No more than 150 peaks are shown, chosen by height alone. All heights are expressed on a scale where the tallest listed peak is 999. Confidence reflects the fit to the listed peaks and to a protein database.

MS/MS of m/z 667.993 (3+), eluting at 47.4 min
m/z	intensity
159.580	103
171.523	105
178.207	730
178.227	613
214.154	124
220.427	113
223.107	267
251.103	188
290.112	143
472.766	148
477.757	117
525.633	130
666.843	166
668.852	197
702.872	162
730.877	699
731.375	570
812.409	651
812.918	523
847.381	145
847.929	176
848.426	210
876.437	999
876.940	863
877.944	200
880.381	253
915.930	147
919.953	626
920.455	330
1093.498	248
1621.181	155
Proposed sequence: YSGAYGASVSDEELK(gg)RR
Chance of being right: 90%
Modified residues: a diglycine remnant of ubiquitin on K15 | Intensity explained: 58% | From protein: MICOS complex subunit MIC19 (CHCHD3, Q9NX63) | Residues: 49-65 | Organism: Homo sapiens | Observed mass: 2000.957 Da | Residues the ladder does not order: G6-D11, E12-R17
Marked peaks:
223.107 → a2
251.103 → b2
290.112 → b3-H2O
472.766 → y6 2+
730.877 → y12 2+
731.375 → y12 2+ M+1
812.409 → y13 2+
847.929 → y14 2+
848.426 → y14 2+ M+1
876.437 → y15 2+
876.940 → y15 2+ M+1
919.953 → y16 2+
920.455 → y16 2+ M+1

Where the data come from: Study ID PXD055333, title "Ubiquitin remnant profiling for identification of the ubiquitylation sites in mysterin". Sample origin: Homo sapiens. The peptides result from digestion with trypsin. The peptide ions were fragmented by HCD; the mass spectrometer was Orbitrap Fusion Lumos.